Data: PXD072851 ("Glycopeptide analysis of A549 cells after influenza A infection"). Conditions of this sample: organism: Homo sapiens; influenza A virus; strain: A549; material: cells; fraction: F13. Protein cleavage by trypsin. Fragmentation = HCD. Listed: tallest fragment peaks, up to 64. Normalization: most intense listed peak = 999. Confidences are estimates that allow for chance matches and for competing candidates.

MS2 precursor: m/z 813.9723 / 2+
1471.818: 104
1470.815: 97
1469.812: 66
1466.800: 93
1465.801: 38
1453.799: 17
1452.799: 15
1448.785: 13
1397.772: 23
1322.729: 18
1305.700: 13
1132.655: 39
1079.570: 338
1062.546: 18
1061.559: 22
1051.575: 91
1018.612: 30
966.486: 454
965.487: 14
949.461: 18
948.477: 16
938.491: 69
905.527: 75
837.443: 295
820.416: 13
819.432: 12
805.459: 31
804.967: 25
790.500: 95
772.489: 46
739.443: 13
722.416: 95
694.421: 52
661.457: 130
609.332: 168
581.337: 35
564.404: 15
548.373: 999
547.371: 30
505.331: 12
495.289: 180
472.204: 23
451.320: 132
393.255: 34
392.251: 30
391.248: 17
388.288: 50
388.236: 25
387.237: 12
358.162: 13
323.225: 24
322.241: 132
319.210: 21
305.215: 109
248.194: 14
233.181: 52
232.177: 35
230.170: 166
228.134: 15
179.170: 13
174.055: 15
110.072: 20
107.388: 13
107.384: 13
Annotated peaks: 451.32 [y1 +K[TMTpro]], 548.37 [y2 +P], 661.46 [y3 +L], 790.50 [y4 +E], 905.53 [y5 +D], 1018.61 [y6 +L], 1132.66 [y7 +N], 495.29 [b1 +[TMTpro]-W[Trp->Kynurenin]], 609.33 [b2 +N], 722.42 [b3 +L], 837.44 [b4 +D], 966.49 [b5 +E], 1079.57 [b6 +L], 772.49 [y4-H2O], 387.24 [y4-NH3++], 819.43 [b4-H2O], 820.42 [b4-NH3], 948.48 [b5-H2O], 949.46 [b5-NH3], 1061.56 [b6-H2O], 1062.55 [b6-NH3], 581.34 [a2], 694.42 [a3], 938.49 [a5], 1051.58 [a6], 804.97 [precursor-H2O++], 805.46 [precursor-NH3++], 228.13 [internal NL], 358.16 [internal LDE], 472.20 [internal NLDE], 305.22 [whole tag]
Shortlist:
1) [TMTpro]-W[Trp->Kynurenin]NLDELPK[TMTpro] (probable, 90%)
Formula: C62[13C]14H121N13[15N]4O21 | Backbone bonds with an ion: 7 of 7 | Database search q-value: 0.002 | From protein: Probable ATP-dependent RNA helicase DDX5 (DDX5, P17844) | Location: 46-53 | Protein's organism: Homo sapiens | Neutral mass: 1625.930 Da